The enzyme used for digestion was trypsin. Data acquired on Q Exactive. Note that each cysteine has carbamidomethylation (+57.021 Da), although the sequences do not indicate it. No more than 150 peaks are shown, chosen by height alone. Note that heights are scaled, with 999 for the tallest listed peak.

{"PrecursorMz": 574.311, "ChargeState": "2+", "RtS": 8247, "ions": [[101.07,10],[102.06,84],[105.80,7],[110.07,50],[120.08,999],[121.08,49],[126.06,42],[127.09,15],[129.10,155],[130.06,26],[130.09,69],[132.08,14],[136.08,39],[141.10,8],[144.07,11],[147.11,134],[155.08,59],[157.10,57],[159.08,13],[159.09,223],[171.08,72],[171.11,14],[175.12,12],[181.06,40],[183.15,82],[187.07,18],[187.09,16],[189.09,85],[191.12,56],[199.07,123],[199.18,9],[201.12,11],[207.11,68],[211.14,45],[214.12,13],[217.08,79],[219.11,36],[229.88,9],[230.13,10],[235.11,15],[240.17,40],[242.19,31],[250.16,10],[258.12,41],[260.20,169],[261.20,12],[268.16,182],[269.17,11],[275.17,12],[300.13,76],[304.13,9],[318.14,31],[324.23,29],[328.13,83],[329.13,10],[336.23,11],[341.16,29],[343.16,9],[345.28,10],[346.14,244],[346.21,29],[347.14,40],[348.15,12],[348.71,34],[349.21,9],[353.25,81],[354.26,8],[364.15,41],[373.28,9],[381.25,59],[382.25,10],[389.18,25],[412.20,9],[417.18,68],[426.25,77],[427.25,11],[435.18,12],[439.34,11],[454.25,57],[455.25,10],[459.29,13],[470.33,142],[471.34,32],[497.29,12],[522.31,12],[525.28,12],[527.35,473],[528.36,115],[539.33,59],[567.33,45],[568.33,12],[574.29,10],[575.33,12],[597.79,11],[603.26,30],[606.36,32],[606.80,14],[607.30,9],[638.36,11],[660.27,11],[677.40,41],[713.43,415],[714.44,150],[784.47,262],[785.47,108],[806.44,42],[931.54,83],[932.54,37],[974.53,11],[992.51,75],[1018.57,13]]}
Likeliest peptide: ESFAWGPIIK
How sure: 99%
Modifications: none; Elemental formula: C56H82N12O14; Share of listed intensity explained: 78%; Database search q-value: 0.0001; Precursor neutral mass: 1146.607 Da
Identified fragments: 102.06 -> a1 | 120.08 -> imm F | 121.08 -> imm F M+1 | 127.09 -> int. GP-28 | 129.10 -> y1-18 | 130.09 -> y1-17 | 147.11 -> y1 | 155.08 -> int. GP | 159.09 -> imm W | 183.15 -> int. PI-28 | 189.09 -> a2 | 191.12 -> int. FA-28 | 199.07 -> b2-18 | 207.11 -> int. SF-28 | 211.14 -> int. PI | 217.08 -> b2 | 219.11 -> int. FA | 230.13 -> int. AW-28 | 235.11 -> int. SF | 242.19 -> y2-18 | 258.12 -> int. AW | 260.20 -> y2 | 261.20 -> y2 M+1 | 268.16 -> int. GPI | 269.17 -> int. GPI M+1 | 324.23 -> int. PII | 341.16 -> int. WGP | 346.14 -> b3-18 | 347.14 -> b3-18 M+1 | 348.71 -> y6-17^2+ | 349.21 -> y6-17^2+ M+1 | 364.15 -> b3 | 373.28 -> y3 | 381.25 -> int. GPII | 382.25 -> int. GPII M+1 | 417.18 -> b4-18 | 435.18 -> b4 | 454.25 -> int. WGPI | 455.25 -> int. WGPI M+1 | 470.33 -> y4 | 471.34 -> y4 M+1 | 527.35 -> y5 | 528.36 -> y5 M+1 | 603.26 -> b5-18 | 660.27 -> b6-18 | 713.43 -> y6 | 714.44 -> y6 M+1 | 784.47 -> y7 | 785.47 -> y7 M+1 | 931.54 -> y8 | 932.54 -> y8 M+1 | 1018.57 -> y9